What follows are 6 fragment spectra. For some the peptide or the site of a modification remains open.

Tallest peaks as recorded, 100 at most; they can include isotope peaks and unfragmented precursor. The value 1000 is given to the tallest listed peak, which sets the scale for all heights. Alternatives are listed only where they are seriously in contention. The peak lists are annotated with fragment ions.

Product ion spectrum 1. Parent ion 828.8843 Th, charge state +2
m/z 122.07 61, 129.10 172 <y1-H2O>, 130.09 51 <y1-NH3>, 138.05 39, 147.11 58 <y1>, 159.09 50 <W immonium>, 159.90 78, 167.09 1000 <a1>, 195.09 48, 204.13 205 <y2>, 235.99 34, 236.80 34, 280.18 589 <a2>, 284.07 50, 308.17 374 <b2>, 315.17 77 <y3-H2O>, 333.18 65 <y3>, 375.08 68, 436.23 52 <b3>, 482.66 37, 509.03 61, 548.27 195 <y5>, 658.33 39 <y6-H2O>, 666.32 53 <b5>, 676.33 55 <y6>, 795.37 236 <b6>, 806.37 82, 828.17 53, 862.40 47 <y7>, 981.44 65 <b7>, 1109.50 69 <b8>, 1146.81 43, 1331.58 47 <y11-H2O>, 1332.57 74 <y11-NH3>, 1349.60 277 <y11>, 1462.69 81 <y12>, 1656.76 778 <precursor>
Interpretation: H(+57.02)IQETEWQSQEGK
How sure: 80%
Alternatives: (+57.02)-HIQETEWQSQEGK [10%]
The peaks do not settle the modification site.

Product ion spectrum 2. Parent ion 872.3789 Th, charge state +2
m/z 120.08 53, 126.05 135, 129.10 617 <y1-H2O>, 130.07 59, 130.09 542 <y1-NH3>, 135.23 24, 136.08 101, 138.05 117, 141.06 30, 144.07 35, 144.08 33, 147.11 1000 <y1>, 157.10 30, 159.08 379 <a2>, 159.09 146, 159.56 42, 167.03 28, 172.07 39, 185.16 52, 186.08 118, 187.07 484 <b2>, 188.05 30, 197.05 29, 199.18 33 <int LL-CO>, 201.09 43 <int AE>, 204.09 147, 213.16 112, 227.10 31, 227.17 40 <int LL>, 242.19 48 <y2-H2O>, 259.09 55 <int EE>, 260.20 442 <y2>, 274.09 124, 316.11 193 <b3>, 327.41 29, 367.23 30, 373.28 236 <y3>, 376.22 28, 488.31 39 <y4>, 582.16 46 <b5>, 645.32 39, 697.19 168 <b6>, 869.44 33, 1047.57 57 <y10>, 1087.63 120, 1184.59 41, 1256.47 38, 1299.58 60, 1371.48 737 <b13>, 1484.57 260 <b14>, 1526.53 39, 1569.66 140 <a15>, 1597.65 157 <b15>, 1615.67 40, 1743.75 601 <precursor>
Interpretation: DAEEDDSLANSSDLLK + a sodium ion in place of a proton (+21.982 Da) (site open)
How sure: 90%
Alternatives: none close

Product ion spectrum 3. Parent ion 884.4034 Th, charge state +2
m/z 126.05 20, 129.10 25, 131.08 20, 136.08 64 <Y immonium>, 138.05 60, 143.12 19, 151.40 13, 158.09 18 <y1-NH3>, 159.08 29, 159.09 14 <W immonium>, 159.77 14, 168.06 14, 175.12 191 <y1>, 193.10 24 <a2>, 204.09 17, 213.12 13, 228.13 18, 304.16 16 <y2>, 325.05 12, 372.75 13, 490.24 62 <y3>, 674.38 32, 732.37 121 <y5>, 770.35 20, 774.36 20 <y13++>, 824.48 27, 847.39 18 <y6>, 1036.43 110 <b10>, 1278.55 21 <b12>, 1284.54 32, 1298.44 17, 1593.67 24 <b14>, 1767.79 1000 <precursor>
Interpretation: GYPGVQAPEDLEWER plus a sodium ion in place of a proton (+21.982 Da), site not determined
How sure: 40%
Alternatives: anything else [60%]

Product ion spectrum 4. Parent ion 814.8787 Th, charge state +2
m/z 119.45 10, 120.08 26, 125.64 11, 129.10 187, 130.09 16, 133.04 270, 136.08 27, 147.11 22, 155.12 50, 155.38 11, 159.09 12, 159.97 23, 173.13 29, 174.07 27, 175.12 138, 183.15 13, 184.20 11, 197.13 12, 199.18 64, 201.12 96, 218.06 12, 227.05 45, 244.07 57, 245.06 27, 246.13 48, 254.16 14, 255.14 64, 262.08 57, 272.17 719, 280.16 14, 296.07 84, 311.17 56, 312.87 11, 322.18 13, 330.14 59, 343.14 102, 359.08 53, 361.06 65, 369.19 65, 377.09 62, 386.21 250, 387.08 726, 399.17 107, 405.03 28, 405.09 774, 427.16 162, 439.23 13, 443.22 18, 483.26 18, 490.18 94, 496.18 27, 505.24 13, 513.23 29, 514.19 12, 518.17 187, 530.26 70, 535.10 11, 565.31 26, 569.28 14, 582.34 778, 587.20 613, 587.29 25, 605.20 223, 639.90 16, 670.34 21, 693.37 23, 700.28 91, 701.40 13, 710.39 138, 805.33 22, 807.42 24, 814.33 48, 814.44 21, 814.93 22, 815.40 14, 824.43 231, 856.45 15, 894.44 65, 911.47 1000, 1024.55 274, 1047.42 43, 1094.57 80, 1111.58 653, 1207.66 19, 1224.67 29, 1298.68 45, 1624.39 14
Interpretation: no reliable match

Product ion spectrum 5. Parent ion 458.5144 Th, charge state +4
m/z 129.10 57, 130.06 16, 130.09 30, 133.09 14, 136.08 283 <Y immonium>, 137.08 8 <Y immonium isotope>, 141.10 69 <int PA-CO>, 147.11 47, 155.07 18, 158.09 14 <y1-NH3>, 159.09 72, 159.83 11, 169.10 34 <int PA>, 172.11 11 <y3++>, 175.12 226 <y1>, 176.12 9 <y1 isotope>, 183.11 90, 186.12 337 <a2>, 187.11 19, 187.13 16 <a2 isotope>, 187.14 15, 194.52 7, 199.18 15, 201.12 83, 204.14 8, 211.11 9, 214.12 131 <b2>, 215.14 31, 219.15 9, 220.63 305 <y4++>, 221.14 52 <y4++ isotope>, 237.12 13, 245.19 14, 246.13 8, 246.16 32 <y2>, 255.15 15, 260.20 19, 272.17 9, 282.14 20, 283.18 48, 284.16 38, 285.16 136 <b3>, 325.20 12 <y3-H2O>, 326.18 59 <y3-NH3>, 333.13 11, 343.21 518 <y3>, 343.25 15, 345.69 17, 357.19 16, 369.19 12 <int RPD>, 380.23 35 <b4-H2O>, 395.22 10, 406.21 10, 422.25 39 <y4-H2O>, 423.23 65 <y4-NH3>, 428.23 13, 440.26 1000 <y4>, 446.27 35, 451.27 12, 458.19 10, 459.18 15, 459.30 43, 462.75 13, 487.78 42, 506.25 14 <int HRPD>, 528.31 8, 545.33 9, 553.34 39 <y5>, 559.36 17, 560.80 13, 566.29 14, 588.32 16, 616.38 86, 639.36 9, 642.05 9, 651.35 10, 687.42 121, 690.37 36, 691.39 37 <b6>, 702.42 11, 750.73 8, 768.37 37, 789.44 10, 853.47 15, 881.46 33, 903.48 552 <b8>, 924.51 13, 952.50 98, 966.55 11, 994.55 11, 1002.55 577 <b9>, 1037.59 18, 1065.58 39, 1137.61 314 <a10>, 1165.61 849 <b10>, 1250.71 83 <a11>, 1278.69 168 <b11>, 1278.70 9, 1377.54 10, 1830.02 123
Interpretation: (+57.02)-GVALHRPDVYLLPPAR
How sure: 75%
Alternatives: anything else [25%]

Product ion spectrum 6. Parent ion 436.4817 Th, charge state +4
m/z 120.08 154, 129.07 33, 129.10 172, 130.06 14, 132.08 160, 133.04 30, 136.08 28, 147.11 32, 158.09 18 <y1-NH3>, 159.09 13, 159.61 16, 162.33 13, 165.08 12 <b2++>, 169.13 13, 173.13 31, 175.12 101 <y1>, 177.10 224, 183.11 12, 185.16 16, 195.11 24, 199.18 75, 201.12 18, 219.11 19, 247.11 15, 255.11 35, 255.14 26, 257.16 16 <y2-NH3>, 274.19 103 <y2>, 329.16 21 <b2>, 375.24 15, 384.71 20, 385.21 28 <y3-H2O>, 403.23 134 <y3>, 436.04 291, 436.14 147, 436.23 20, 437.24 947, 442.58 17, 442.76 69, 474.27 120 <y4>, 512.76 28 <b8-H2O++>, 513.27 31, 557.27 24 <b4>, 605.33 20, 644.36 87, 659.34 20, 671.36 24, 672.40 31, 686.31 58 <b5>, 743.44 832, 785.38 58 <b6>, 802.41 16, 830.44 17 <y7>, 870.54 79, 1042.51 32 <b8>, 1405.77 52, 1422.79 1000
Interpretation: (+57.02)-DRLDEVKEQVAEVR
How sure: 60%
Alternatives: D(+57.02)RLDEVKEQVAEVR [10%]; anything else [30%]
The peaks do not settle the modification site.

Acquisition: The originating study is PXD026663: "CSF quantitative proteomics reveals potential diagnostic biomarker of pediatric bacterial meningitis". Material from Homo sapiens was analysed. Cleaved with trypsin. The peptides were measured on Q Exactive. Charge deconvolution was applied to those fragments whose charge was readable.